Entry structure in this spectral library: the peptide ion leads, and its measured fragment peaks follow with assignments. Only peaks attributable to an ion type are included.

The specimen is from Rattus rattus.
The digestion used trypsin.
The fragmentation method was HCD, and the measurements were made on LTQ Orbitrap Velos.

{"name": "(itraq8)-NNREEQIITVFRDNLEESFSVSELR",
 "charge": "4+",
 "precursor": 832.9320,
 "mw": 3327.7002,
 "mz": [102.055,158.092,175.119,217.083,271.176,288.203,345.202,474.245,504.276,538.273,594.815,603.346,651.358,672.372,690.378,692.877,701.882,742.411,742.915,759.403,801.416,802.416,802.748,828.434,828.681,828.928,837.454,924.476,952.002,1014.507,1053.521,1058.521,1071.043,1127.594,1128.082,1182.557,1191.622,1237.644,1247.120,1354.675],
 "intensity": [14,11,53,10,9,100,9,32,19,76,46,11,30,9,34,24,22,12,13,17,8,17,34,13,22,39,14,35,12,37,26,10,31,13,13,13,12,10,9,9],
 "annotation": ["imm(E)","y1-NH3","y1","internal ES","y2-NH3","y2","b3++","b5++","y4","b6++","b7++","y5","b8++","b3-NH3","y6","b9-H2O++","b9++","b10-H2O++","b10-H2O++ 13C","b16+++","b4-NH3","b17+++","b17+++ 13C","p-H2O++++","p-NH3++++","p-NH3++++ 13C","y7","y8","b13-NH3++","y17++","y9","b6-NH3","y18++","y19++","y19++ 13C","y10","y20++","b18-H2O++","y21-H2O++","b20-H2O++"]}
Confidence: near certain

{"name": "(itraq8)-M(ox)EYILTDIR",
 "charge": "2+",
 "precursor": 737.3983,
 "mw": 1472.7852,
 "mz": [102.055,112.087,136.076,158.092,175.119,197.129,201.124,215.139,217.082,229.117,249.160,265.118,270.192,271.177,277.155,288.203,293.113,305.211,312.155,330.167,403.230,452.245,517.289,581.287,680.354],
 "intensity": [3,6,36,18,76,4,9,3,4,2,8,5,2,18,3,100,5,4,5,3,3,4,12,4,6],
 "annotation": ["imm(E)","imm(R-NH3)","imm(Y)","y1-NH3","y1","internal LT-H2O","internal DI-CO","internal LT","internal TD","internal DI","internal YI-CO","internal EY-CO","y2-H2O","y2-NH3","internal YI","y2","internal EY","cleaved tag","internal LTD-H2O","internal LTD","y3","b1","b2-CH4SO","b2","b3-CH4SO"]}
Confidence: near certain